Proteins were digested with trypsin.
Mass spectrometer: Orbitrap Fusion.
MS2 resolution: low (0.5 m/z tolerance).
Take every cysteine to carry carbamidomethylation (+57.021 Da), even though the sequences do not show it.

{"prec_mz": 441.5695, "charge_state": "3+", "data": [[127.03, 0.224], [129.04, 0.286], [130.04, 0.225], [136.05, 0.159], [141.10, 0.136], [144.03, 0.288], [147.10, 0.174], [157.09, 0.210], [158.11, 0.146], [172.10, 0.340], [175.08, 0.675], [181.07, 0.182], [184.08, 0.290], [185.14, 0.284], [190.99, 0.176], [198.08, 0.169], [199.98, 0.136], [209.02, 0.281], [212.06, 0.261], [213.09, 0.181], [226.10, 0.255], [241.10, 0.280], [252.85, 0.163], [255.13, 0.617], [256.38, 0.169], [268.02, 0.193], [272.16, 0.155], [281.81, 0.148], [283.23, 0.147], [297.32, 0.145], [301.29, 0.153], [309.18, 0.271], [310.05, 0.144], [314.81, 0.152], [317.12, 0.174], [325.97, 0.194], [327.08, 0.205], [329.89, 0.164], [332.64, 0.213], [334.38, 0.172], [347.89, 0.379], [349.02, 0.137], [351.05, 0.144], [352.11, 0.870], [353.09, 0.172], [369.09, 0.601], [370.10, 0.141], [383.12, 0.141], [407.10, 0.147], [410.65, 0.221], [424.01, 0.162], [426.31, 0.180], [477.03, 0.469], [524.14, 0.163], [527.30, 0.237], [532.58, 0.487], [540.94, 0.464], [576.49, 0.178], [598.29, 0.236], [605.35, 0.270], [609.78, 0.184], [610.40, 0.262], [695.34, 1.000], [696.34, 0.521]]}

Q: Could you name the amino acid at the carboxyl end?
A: Arginine, i.e. R.

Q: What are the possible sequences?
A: NGAQTRPAGTPPR (confidence 99%)

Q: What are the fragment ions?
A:
mz,ion
144.03,a2
157.09,y1-H2O
172.10,b2
175.08,y1
255.13,y2-NH3
272.16,y2
314.81,b6++
347.89,y7++
369.09,y3
370.10,y3 13C
426.31,y8++
477.03,y9++
527.30,y5
540.94,y10++
576.49,y11++
598.29,y6
695.34,y7
696.34,y7 13C

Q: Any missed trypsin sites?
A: No site was missed.

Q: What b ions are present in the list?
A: b2 and b6.

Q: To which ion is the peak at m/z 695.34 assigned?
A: The signal at m/z 695.34 corresponds to y7, namely the last 7 residues (PAGTPPR), charge 1+.

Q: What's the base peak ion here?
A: Identity of m/z 695.34: y7 - the last 7 residues (PAGTPPR), charge 1+.